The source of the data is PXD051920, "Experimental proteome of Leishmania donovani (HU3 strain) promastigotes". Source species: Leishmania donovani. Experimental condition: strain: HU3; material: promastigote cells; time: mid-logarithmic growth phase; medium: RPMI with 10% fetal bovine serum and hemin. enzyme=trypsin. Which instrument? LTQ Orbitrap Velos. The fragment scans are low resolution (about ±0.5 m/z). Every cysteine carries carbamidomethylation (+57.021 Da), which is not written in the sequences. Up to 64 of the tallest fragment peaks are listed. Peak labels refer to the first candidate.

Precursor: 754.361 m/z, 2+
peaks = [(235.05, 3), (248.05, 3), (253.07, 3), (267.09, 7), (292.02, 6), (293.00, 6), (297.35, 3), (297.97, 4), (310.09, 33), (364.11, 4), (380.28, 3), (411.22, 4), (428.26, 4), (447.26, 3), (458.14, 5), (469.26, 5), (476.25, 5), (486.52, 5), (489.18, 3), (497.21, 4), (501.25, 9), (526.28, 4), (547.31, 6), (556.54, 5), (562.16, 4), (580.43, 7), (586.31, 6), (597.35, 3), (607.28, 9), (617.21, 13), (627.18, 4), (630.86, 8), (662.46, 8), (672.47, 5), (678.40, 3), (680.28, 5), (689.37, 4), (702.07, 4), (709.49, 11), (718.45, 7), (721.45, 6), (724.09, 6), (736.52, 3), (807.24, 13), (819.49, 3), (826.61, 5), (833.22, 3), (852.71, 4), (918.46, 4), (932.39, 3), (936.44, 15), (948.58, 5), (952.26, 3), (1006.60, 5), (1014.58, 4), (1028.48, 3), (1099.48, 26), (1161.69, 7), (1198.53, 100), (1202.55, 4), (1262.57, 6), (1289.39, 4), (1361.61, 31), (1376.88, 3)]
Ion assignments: 310.09 [y2], 607.28 [b5], 678.40 [b6], 807.24 [b7], 936.44 [b8], 1099.48 [b9], 1198.53 [b10], 1361.61 [b11], 292.02 [y2-H2O], 918.46 [b8-H2O]
Proposed peptide: LLQDHAEEYVYQ (0.99)
Elemental formula: C68H98N16O23 | Bonds covered: 7 of 11 | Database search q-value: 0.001 | Measured neutral mass: 1506.707 Da | Order not shown by the fragments: L1-H5